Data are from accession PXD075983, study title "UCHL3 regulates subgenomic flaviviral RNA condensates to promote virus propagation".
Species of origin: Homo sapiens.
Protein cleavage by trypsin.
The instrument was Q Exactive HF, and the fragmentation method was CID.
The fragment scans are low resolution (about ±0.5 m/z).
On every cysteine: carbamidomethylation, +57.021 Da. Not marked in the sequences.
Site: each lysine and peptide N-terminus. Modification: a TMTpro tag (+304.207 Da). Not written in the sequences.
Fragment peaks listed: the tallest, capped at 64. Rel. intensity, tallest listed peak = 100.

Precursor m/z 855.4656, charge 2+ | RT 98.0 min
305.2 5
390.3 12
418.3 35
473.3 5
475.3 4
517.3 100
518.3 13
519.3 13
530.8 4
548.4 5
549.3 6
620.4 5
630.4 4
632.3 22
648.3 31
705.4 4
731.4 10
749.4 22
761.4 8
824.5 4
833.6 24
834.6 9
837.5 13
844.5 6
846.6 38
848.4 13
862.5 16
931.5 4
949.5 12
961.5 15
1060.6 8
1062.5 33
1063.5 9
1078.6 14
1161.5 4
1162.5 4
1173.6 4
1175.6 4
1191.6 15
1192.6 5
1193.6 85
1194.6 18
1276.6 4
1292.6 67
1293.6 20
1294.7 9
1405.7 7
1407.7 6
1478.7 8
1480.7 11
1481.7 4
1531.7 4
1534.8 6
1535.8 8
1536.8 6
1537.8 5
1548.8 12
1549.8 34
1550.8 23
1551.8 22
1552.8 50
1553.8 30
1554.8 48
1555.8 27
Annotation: [(390.3, "a1"), (418.3, "b1"), (517.3, "y5"), (518.3, "y5+i"), (519.3, "b2"), (620.4, "a3"), (630.4, "b3-H2O"), (632.3, "y6"), (648.3, "b3"), (731.4, "b4-H2O"), (749.4, "b4"), (761.4, "y7"), (844.5, "b5-H2O"), (846.6, "precursor-H2O^2"), (848.4, "y8"), (862.5, "b5"), (931.5, "b6-H2O"), (949.5, "b6"), (961.5, "y9"), (1060.6, "b7-H2O"), (1062.5, "y10"), (1063.5, "y10+i"), (1078.6, "b7"), (1173.6, "y11-H2O"), (1175.6, "b8-H2O"), (1191.6, "y11"), (1192.6, "y11+i"), (1193.6, "b8"), (1194.6, "b8+i"), (1276.6, "b9-H2O"), (1292.6, "y12"), (1293.6, "y12+i"), (1294.7, "b9"), (1407.7, "b10"), (1478.7, "b11"), (1535.8, "b12"), (1536.8, "b12+i")]
Assignment: LTETLSEDTLAGR
Est. probability: 99%
Modified residues: only the fixed ones | Molecular formula: C66[13C]7H125N17[15N]2O27 | Calculated mass: 1708.9168 Da | From protein: Probable helicase with zinc finger domain (HELZ, P42694) | Position in protein: 513-525 | Species: Homo sapiens | Neutral mass: 1708.917 Da